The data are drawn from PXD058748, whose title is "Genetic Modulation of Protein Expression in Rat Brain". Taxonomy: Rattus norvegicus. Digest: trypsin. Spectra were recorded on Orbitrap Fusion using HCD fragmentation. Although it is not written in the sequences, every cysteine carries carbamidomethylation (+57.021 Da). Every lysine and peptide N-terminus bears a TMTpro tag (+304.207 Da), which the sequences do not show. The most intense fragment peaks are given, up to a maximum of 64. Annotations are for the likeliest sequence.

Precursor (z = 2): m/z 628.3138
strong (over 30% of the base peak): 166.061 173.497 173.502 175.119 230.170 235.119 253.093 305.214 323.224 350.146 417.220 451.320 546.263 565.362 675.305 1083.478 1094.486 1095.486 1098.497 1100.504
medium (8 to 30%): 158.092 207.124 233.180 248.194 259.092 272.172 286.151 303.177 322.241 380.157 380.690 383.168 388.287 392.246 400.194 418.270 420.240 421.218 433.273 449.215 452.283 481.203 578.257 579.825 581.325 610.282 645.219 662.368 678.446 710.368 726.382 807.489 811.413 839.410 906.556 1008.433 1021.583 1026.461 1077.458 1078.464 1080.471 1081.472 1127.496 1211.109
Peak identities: y1 +R at 175.12, y2 +Q at 303.18, y3 +N at 417.22, y4 +E at 546.26, y5 +E at 675.31, b1 +F at 452.28, b2 +E at 581.33, b3 +E at 710.37, b4 +E at 839.41, y1-NH3 at 158.09, y2-NH3 at 286.15, y3-NH3 at 400.19, a4 at 811.41, cleaved tag at 305.21
Proposed sequence: FEEENQR, 0.99
Mods: only the fixed ones
Molecular formula: C47[13C]7H83N13[15N]2O19
Monoisotopic mass: 1254.6165 Da
Precursor error: -2.8 ppm
Share of listed intensity explained: 23%
Bond coverage: 6 of 6
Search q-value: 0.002
Order taken from the database: none